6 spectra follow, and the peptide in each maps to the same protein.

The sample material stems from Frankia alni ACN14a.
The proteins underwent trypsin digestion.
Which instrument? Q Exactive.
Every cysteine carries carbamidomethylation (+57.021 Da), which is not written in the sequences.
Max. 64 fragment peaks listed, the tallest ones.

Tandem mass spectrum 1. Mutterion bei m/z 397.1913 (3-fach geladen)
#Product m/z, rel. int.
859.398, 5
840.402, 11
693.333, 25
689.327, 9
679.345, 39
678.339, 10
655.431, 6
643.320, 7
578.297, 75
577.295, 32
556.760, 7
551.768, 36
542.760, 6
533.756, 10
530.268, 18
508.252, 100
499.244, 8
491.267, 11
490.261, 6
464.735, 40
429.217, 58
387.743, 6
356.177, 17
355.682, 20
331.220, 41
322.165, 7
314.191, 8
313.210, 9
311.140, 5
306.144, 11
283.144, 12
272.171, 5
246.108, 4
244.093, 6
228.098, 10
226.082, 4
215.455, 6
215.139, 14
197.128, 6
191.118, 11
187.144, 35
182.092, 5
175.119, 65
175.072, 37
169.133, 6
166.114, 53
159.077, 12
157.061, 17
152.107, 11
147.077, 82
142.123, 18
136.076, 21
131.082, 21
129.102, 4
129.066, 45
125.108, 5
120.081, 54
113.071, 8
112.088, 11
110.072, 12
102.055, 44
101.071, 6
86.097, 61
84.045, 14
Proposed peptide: SSSAFYTDRR
Conf.: firm, 99%
Lower-ranked matches: n/a
Fragment matches: [(112.088, "R-NH3 immonium"), (120.081, "F immonium"), (131.082, "int. SA-CO"), (136.076, "Y immonium"), (147.077, "a2"), (157.061, "b2-H2O"), (159.077, "int. SA"), (166.114, "y2^2"), (175.072, "b2"), (175.119, "y1"), (228.098, "int. SSA-H2O"), (244.093, "b3-H2O"), (246.108, "int. SSA"), (283.144, "int. FY-CO"), (306.144, "int. SAF"), (311.140, "int. FY"), (313.210, "y2-H2O"), (314.191, "y2-NH3"), (331.220, "y2"), (355.682, "y5^2"), (429.217, "y6^2"), (464.735, "y7^2"), (499.244, "y8-H2O^2"), (508.252, "y8^2"), (530.268, "y4-NH3"), (542.760, "y9-H2O^2"), (551.768, "y9^2"), (693.333, "y5-NH3"), (840.402, "y6-NH3")]

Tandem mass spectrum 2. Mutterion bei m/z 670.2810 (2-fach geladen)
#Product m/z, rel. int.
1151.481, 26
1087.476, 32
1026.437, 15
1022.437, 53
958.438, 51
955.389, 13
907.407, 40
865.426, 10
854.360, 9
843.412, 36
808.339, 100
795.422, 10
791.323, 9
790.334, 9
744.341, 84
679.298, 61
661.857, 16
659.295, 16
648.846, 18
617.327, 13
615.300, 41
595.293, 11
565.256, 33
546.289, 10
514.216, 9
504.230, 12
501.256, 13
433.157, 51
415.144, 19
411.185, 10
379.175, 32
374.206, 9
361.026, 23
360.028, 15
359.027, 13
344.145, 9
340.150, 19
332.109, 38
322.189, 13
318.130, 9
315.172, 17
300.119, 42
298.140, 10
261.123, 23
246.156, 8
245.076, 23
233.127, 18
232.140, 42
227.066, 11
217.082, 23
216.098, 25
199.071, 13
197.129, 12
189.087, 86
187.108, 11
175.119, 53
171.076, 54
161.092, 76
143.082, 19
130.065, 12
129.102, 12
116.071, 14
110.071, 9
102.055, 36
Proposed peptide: TSEDVENWM[Oxidation]GR
Conf.: firm, 99%
Lower-ranked matches: n/a
Fragment matches: [(102.055, "E immonium"), (161.092, "a2"), (171.076, "b2-H2O"), (175.119, "y1"), (189.087, "b2"), (199.071, "int. SE-H2O"), (217.082, "int. SE"), (227.066, "int. ED-H2O"), (232.140, "y2"), (245.076, "int. ED"), (300.119, "b3-H2O"), (318.130, "b3"), (332.109, "int. SED"), (340.150, "y5^2"), (344.145, "int. EDV"), (379.175, "y3"), (415.144, "b4-H2O"), (433.157, "b4"), (501.256, "y4-CH4SO"), (514.216, "b5-H2O"), (565.256, "y4"), (615.300, "y5-CH4SO"), (679.298, "y5"), (744.341, "y6-CH4SO"), (790.334, "y6-H2O"), (808.339, "y6"), (843.412, "y7-CH4SO"), (907.407, "y7"), (958.438, "y8-CH4SO"), (1022.437, "y8"), (1087.476, "y9-CH4SO"), (1151.481, "y9")]

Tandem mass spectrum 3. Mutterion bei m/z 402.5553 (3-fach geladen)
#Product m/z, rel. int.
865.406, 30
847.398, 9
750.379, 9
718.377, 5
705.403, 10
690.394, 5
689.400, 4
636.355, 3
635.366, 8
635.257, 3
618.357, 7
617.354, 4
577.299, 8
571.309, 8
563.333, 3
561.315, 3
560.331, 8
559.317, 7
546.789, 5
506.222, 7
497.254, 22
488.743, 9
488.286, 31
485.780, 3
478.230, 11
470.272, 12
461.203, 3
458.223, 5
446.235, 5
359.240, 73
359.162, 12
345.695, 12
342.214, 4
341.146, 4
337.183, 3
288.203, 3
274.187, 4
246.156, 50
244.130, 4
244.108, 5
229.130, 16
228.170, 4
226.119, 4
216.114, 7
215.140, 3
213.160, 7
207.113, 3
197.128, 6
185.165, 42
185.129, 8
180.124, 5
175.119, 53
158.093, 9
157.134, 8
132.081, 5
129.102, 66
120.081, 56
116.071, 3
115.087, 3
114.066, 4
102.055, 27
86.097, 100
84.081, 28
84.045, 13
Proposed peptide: LVKDDFEIAR
Conf.: firm, 99%
Lower-ranked matches: n/a
Fragment matches: [(84.045, "E-H2O immonium"), (84.081, "K-NH3 immonium"), (86.097, "L/I immonium"), (102.055, "E immonium"), (120.081, "F immonium"), (157.134, "int. IA-CO"), (158.093, "y1-NH3"), (175.119, "y1"), (180.124, "y3^2"), (185.129, "int. IA"), (185.165, "a2"), (213.160, "b2"), (228.170, "int. VK"), (229.130, "y2-NH3"), (244.130, "int. KD"), (246.156, "y2"), (342.214, "y3-NH3"), (359.240, "y3"), (458.223, "int. VKDD"), (470.272, "y4-H2O"), (488.286, "y4"), (488.743, "y8-NH3^2"), (497.254, "y8^2"), (506.222, "int. KDDF"), (546.789, "y9^2"), (571.309, "b5"), (718.377, "b6"), (750.379, "y6"), (847.398, "y7-H2O"), (865.406, "y7")]

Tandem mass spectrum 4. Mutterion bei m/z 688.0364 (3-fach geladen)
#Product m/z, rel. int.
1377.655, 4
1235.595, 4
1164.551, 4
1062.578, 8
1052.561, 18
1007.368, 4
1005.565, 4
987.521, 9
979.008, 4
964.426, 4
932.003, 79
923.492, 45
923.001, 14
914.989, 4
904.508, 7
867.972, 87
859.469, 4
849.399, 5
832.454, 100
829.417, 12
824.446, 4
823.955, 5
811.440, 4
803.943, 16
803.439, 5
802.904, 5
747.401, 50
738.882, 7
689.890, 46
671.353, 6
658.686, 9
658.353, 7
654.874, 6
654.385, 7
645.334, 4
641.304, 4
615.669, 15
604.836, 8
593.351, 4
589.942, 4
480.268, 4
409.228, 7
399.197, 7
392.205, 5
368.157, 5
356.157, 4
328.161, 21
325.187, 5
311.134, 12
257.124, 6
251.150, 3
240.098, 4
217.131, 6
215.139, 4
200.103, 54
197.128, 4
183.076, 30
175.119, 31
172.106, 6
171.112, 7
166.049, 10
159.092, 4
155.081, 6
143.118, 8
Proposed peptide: AQQAGIDAVRPGASFLAPHR
Conf.: firm, 99%
Lower-ranked matches: n/a
Fragment matches: [(143.118, "int. GI-CO"), (155.081, "int. PG"), (171.112, "int. GI"), (172.106, "a2"), (175.119, "y1"), (183.076, "b2-NH3"), (200.103, "b2"), (257.124, "int. QQ"), (311.134, "b3-NH3"), (328.161, "b3"), (392.205, "y3-NH3"), (399.197, "b4"), (409.228, "y3"), (480.268, "y4"), (593.351, "y5"), (604.836, "y11^2"), (689.890, "y13^2"), (738.882, "y14-NH3^2"), (747.401, "y14^2"), (803.943, "y15^2"), (832.454, "y16^2"), (867.972, "y17^2"), (923.001, "y18-H2O^2"), (923.492, "y18-NH3^2"), (932.003, "y18^2"), (987.521, "y19-NH3^2"), (1052.561, "y10")]

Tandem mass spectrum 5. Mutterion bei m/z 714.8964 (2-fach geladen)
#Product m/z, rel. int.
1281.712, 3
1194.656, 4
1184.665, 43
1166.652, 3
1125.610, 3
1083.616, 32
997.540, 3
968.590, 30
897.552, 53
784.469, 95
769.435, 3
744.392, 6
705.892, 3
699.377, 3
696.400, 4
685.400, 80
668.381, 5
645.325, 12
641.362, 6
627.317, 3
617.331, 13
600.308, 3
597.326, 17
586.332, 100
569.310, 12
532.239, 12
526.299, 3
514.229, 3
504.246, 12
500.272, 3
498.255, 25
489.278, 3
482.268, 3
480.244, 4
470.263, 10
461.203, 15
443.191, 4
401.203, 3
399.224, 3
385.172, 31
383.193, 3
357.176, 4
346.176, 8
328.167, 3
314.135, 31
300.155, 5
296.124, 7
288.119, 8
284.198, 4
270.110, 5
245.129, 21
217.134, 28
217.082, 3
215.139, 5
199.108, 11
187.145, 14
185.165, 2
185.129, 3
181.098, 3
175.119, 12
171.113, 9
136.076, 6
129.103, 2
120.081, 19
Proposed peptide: FPTDALVVPSGGLR
Conf.: firm, 99%
Lower-ranked matches: n/a
Fragment matches: [(120.081, "F immonium"), (171.113, "int. GL"), (175.119, "y1"), (181.098, "int. PT-H2O"), (185.129, "int. AL"), (199.108, "int. PT"), (217.082, "int. TD"), (217.134, "a2"), (245.129, "b2"), (270.110, "int. TDA-H2O"), (284.198, "int. ALV"), (288.119, "int. TDA"), (296.124, "int. PTD-H2O"), (300.155, "int. DAL"), (314.135, "int. PTD"), (328.167, "b3-H2O"), (346.176, "b3"), (385.172, "int. PTDA"), (399.224, "int. DALV"), (401.203, "int. TDAL"), (443.191, "b4-H2O"), (461.203, "b4"), (489.278, "y5"), (498.255, "int. PTDAL"), (504.246, "a5"), (514.229, "b5-H2O"), (532.239, "b5"), (569.310, "y6-NH3"), (586.332, "y6"), (597.326, "int. PTDALV"), (617.331, "a6"), (627.317, "b6-H2O"), (641.362, "y13^2"), (645.325, "b6"), (685.400, "y7"), (705.892, "parent-H2O^2"), (744.392, "b7"), (784.469, "y8"), (897.552, "y9"), (968.590, "y10"), (1083.616, "y11"), (1166.652, "y12-H2O"), (1184.665, "y12"), (1281.712, "y13")]

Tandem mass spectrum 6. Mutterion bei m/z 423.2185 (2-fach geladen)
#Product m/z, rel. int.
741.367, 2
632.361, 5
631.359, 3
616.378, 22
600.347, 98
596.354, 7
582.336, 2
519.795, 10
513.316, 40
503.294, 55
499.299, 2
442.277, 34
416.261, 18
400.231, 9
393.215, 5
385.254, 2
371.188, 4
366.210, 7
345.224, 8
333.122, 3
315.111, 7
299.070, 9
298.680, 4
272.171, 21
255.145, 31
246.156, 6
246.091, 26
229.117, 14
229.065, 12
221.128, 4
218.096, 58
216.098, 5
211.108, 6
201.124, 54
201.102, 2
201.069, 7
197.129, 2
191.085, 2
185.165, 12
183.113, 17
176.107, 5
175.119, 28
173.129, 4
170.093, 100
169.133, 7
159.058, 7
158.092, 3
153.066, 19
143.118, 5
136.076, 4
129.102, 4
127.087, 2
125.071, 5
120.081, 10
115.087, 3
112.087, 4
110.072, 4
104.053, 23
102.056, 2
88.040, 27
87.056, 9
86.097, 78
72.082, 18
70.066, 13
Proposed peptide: NMSAGLPR
Conf.: firm, 99%
Lower-ranked matches: n/a
Fragment matches: [(70.066, "P immonium"), (86.097, "L/I immonium"), (87.056, "a1"), (104.053, "M immonium"), (112.087, "R-NH3 immonium"), (158.092, "y1-NH3"), (175.119, "y1"), (216.098, "int. SAG"), (218.096, "a2"), (229.065, "b2-NH3"), (246.091, "b2"), (255.145, "y2-NH3"), (272.171, "y2"), (315.111, "b3-H2O"), (333.122, "b3"), (385.254, "y3"), (442.277, "y4"), (513.316, "y5"), (582.336, "y6-H2O"), (600.347, "y6")]

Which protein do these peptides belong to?
Xaa-Pro aminopeptidase (pepP, Q0RDZ5).

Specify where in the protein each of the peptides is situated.
FPTDALVVPSGGLR (5-18), SSSAFYTDRR (70-79), LVKDDFEIAR (159-168), AQQAGIDAVRPGASFLAPHR (285-304), NMSAGLPR (417-424), TSEDVENWMGR (425-435).

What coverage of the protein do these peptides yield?
Coverage by residue: 73 of 439 (17%).